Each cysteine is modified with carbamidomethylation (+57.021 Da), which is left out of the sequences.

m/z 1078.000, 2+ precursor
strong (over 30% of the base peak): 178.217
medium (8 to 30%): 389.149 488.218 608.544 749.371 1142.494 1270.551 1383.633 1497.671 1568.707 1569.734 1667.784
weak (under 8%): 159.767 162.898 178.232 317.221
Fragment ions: {"y6+": 749.371, "y9+": 1142.494, "y10+": 1270.551, "y11+": 1383.633, "y12+": 1497.671, "y13+": 1568.707, "y14+": 1667.784, "b3+": 389.149, "b4+": 488.218}
Peptide matches:
  MQEVVANLQYDDGSGMK(gg)R (probable, 90%)
Modified residues: a diglycine remnant of ubiquitin on K17 | Elemental formula: C88H143N27O32S2 | Calculated monoisotopic mass: 2153.9834 Da | Explained intensity: 45% | Bonds covered: 8 of 17 | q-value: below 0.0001 | Protein: DNA damage-binding protein 1 (DDB1, Q16531) | Protein positions: 1105-1122 | Measured neutral mass: 2153.985 Da | Order not shown by the fragments: M1-E3, Y10-D12, G13-R18

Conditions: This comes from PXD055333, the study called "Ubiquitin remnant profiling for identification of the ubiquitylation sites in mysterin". The specimen is from Homo sapiens. Conditions of this sample: strain: HEK293T; material: cells; genotype: mysterin RING finger and ATPase mutant (H4014N/K2426A/K2775A) overexpression; extract: K-ε-GG ubiquitin remnant peptide enrichment. Protein cleavage by trypsin. Instrument and fragmentation method: Orbitrap Fusion Lumos, HCD.